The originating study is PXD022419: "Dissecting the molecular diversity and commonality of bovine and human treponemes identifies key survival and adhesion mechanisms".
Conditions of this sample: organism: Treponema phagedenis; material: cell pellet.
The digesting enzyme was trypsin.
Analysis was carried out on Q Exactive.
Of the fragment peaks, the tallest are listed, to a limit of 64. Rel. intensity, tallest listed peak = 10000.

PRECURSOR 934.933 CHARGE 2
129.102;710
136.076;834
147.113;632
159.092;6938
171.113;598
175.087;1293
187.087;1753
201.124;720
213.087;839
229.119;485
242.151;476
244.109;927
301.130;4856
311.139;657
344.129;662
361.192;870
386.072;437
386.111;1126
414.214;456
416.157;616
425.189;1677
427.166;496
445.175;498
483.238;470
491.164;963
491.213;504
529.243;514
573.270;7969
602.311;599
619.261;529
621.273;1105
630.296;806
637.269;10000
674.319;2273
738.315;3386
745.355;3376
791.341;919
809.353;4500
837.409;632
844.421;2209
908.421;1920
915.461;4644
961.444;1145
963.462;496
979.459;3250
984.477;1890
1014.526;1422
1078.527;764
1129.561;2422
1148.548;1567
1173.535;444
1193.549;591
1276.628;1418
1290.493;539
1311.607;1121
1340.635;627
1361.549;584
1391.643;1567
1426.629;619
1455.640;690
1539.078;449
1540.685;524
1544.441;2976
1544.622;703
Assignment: GGWLDFDVAVATPDMM(+15.99)K
How sure: tentative
Other contenders: GGWLDFDVAVATPDM(+15.99)MK - tentative
These differ only in where the modification sits.
Ions assigned (best match): {"y1-H2O": 129.10, "y1": 147.11, "imm W": 159.09, "VA internal": 171.11, "LD-CO internal": 201.12, "PD internal": 213.09, "LD internal": 229.12, "AVA internal": 242.15, "GW internal": 244.11, "b3": 301.13, "PDM internal": 344.13, "y3-CH4SO": 361.19, "b4": 414.21, "y3": 425.19, "TPDM internal": 445.18, "PDMM(+15.99) internal": 491.16, "LDFD internal": 491.21, "b5": 529.24, "y5-CH4SO": 573.27, "y5-H2O": 619.26, "y5": 637.27, "y6-CH4SO": 674.32, "y6": 738.32, "y7-CH4SO": 745.36, "b7": 791.34, "y7": 809.35, "y8-CH4SO": 844.42, "y8": 908.42, "y9-CH4SO": 915.46, "b9": 961.44, "y9": 979.46, "y10-CH4SO": 1014.53, "y10": 1078.53, "y11-CH4SO": 1129.56, "y11": 1193.55, "y12-CH4SO": 1276.63, "y12": 1340.64, "y13-CH4SO": 1391.64, "y13": 1455.64}